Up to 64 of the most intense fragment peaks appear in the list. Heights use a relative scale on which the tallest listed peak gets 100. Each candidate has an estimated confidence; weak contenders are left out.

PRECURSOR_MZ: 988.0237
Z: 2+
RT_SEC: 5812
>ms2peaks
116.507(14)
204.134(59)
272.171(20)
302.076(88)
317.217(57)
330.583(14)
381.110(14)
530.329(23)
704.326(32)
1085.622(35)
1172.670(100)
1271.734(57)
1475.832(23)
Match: AAVEEGFVSGGGTALVNVIGK, fairly confident
Modifications: none; Formula: C87H143N23O29; Error: -4.7 ppm; Matched intensity: 72%; Protein match: Chaperonin GroEL (groEL, A0A3Q8CLF6); Protein's organism: Liquorilactobacillus hordei
Fragment matches: 204.13 = y_2, 317.22 = y_3, 530.33 = y_5, 704.33 = b_7, 1085.62 = y_12, 1172.67 = y_13, 1271.73 = y_14, 1475.83 = y_16

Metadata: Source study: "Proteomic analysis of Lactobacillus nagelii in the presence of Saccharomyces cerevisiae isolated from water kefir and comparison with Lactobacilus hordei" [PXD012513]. Experimental condition: organism: Liquorilactobacillus hordei; strain: TMW 1.1822; material: whole culture cells; treatment: none (single culture); time: 10 hour; medium: water kefir medium. The proteins underwent trypsin digestion. The instrument was Q Exactive HF, and the fragmentation method was HCD.